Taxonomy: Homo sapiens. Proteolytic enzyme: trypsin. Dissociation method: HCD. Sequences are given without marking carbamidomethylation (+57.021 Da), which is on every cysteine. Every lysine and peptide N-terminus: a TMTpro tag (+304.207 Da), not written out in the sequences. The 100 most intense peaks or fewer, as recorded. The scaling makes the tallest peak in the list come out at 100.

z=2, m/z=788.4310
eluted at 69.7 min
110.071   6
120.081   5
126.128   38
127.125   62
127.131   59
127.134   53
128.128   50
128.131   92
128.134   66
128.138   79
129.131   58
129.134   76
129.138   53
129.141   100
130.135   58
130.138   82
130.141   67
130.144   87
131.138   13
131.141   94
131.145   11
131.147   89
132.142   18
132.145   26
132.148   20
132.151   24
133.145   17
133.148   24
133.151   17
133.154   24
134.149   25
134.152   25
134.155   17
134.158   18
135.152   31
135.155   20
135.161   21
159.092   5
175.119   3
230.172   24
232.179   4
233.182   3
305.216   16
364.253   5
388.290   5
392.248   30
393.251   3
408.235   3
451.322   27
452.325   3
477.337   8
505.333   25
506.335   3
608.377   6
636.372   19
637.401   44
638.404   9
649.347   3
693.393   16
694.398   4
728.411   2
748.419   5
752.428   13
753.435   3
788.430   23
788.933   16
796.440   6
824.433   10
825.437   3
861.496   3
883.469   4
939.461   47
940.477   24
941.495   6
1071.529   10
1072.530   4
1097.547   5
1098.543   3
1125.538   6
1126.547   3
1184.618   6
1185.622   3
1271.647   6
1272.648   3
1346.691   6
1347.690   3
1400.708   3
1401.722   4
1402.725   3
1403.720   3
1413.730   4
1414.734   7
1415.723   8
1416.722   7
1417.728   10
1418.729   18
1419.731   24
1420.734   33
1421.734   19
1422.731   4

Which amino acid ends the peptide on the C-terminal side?
Lysine (K)

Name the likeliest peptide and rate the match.
SLMGMDWK [0.99]

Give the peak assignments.
451.32 → y1
637.40 → y2
752.43 → y3
883.47 → y4
1071.53 → y6
1184.62 → y7
392.25 → b1
505.33 → b2
636.37 → b3
693.39 → b4
824.43 → b5
939.46 → b6
1125.54 → b7
364.25 → a1
477.34 → a2
608.38 → a3
796.44 → a5
1097.55 → a7
788.43 → prec 2+
159.09 → immonium W
305.22 → whole tag
126.13 → reporter ion
127.13 → reporter ion
127.13 → reporter ion
127.13 → reporter ion
128.13 → reporter ion
128.13 → reporter ion
128.13 → reporter ion
128.14 → reporter ion
129.13 → reporter ion
129.13 → reporter ion
129.14 → reporter ion
129.14 → reporter ion
130.14 → reporter ion
130.14 → reporter ion
130.14 → reporter ion
130.14 → reporter ion
131.14 → reporter ion
131.14 → reporter ion
131.15 → reporter ion
131.15 → reporter ion
132.14 → reporter ion
132.15 → reporter ion
132.15 → reporter ion
132.15 → reporter ion
133.15 → reporter ion
133.15 → reporter ion
133.15 → reporter ion
133.15 → reporter ion
134.15 → reporter ion
134.15 → reporter ion
134.16 → reporter ion
134.16 → reporter ion
135.15 → reporter ion
135.16 → reporter ion
135.16 → reporter ion
393.25 → b1 isotope
452.33 → y1 isotope
506.34 → b2 isotope
638.40 → y2 isotope
694.40 → b4 isotope
753.44 → y3 isotope
788.93 → prec 2+ isotope
825.44 → b5 isotope
1072.53 → y6 isotope
1098.54 → a7 isotope
1126.55 → b7 isotope
1185.62 → y7 isotope

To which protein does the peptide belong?
Probable serine carboxypeptidase CPVL (CPVL, Q9H3G5), residues 399 to 406.

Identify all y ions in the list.
y1, y2, y3, y4, y6 and y7.